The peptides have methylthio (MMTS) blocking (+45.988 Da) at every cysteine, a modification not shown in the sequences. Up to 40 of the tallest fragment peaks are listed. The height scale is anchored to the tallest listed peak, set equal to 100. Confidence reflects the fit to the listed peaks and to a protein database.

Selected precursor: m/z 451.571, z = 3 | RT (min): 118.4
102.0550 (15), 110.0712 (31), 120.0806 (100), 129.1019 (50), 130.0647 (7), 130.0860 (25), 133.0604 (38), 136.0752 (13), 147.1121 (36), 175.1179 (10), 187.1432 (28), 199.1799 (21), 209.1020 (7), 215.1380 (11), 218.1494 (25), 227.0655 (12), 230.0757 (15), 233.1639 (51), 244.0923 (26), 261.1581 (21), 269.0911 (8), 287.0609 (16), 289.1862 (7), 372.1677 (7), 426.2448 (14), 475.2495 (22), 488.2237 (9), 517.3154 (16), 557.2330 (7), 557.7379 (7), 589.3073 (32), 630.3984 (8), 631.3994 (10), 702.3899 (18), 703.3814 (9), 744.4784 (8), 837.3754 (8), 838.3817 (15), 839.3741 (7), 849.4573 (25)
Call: DQFLFIYHAAK
Reliability: 99%
Intensity explained: 63% | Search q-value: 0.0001 | Protein match: Tyrosine-protein phosphatase 1 (PTP1, P25044) | Protein positions: 316-326
Fragment ions:
120.0806  imm F
233.1639  internal FL-CO
129.1019  y1-H2O
147.1121  y1
589.3073  y5
110.0712  imm H
244.0923  b2
849.4573  y7
130.0860  y1-NH3
218.1494  y2
261.1581  internal FL
702.3899  y6
426.2448  y4
136.0752  imm Y
227.0655  b2-NH3
289.1862  y3
372.1677  internal YHA
209.1020  internal HA

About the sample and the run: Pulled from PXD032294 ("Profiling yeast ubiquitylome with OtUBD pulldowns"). The sample was prepared from Saccharomyces cerevisiae. Conditions of this sample: material: whole cell lysate, affinity pulldown eluate; medium: YPD; time: mid-exponential phase. Proteolysis was carried out with trypsin. Mass spectrometer used: Q Exactive.